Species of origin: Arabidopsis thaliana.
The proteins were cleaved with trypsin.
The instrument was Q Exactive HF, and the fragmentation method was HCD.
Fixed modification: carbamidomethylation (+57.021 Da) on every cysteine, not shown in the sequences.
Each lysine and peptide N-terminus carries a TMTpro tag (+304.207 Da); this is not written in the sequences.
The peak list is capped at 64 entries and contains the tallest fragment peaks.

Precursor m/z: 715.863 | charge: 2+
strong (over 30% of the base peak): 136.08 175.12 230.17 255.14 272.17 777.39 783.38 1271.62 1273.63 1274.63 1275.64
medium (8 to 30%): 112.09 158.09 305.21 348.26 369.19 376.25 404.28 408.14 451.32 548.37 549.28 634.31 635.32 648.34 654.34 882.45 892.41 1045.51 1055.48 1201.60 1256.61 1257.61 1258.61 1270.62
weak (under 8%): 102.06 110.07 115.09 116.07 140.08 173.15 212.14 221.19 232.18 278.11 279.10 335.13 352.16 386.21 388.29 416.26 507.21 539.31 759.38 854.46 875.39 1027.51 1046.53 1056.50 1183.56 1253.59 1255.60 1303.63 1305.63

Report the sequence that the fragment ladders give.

Precursor: m/z 715.863; charge: 2+; neutral mass: 1429.711 Da.

y ions read from the C-terminal end; the starting point is water plus a proton (19.018):
y1 175.12: +156.10 = R
y2 272.17: +97.05 = P
y3 386.21: +114.04 = N
y4 549.28: +163.07 = Y
y5 648.34: +99.06 = V
y6 777.39: +129.05 = E
y7 892.41: +115.02 = D
y8 1055.48: +163.07 = Y
Interval from the last y ion to the full peptide (MH+): 375.24 = A with the terminal +304.21

The b series goes from the N-terminus, and its starting value is a proton (1.007):
b1 376.25: +375.24 = A with the terminal +304.21
b2 539.31: +163.06 = Y
b3 654.34: +115.03 = D
b4 783.38: +129.04 = E
b5 882.45: +99.07 = V
b6 1045.51: +163.06 = Y
b8 1256.61: +211.10 = maybe N + P; order not shown
Going from the last b ion to the whole peptide (MH+ minus water): 156.10 = R

The matched peptide reads AYDEVYNPR and has a calculated mass of 1429.716 Da.

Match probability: 0.99
Identified fragments: {"102.06": "immonium E", "112.09": "immonium R-17", "136.08": "immonium Y", "158.09": "y1-17", "175.12": "y1", "255.14": "y2-17", "272.17": "y2", "278.11": "internal YN", "279.10": "internal YD", "305.21": "cleaved tag", "348.26": "a1", "369.19": "y3-17", "376.25": "b1", "386.21": "y3", "408.14": "internal YDE", "507.21": "internal YDEV", "539.31": "b2", "549.28": "y4", "648.34": "y5", "654.34": "b3", "759.38": "y6-18", "777.39": "y6", "783.38": "b4", "875.39": "y7-17", "882.45": "b5", "892.41": "y7", "1027.51": "b6-18", "1045.51": "b6", "1055.48": "y8", "1256.61": "b8", "1257.61": "b8 13C", "1258.61": "b8 13C2"}